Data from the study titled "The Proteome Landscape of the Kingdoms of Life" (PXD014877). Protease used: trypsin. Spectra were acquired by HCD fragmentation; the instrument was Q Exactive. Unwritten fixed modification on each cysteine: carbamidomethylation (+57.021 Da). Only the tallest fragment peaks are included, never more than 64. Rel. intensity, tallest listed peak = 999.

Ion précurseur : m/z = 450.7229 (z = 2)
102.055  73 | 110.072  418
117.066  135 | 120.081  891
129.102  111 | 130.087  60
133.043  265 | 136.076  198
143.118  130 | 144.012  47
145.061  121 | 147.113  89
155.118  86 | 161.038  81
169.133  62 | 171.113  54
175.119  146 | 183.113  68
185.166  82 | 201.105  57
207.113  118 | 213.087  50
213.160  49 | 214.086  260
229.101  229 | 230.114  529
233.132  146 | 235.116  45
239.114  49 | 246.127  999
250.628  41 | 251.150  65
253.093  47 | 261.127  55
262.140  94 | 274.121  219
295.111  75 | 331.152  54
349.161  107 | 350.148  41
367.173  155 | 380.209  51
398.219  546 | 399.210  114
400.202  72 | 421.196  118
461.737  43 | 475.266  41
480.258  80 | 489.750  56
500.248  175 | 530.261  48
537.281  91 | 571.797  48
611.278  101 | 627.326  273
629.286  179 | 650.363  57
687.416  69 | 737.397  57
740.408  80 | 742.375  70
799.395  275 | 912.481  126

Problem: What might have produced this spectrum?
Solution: CLFIHPN
Conf.: 99%

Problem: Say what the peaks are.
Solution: 230.114 is y2, 367.173 is y3, 480.258 is y4, 627.326 is y5, 740.408 is y6, 274.121 is b2, 213.087 is y2-NH3, 349.161 is y3-H2O, 350.148 is y3-NH3, 133.043 is a1, 246.127 is a2, 251.150 is IH internal, 398.219 is FIH internal, 110.072 is immonium H, 120.081 is immonium F

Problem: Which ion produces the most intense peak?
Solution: At m/z 246.127 the ion is a2, which denotes the first 2 residues (CL), charge 1+, minus CO.

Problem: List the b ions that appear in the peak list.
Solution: b2.

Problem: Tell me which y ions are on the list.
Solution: y2, y3, y4, y5 and y6.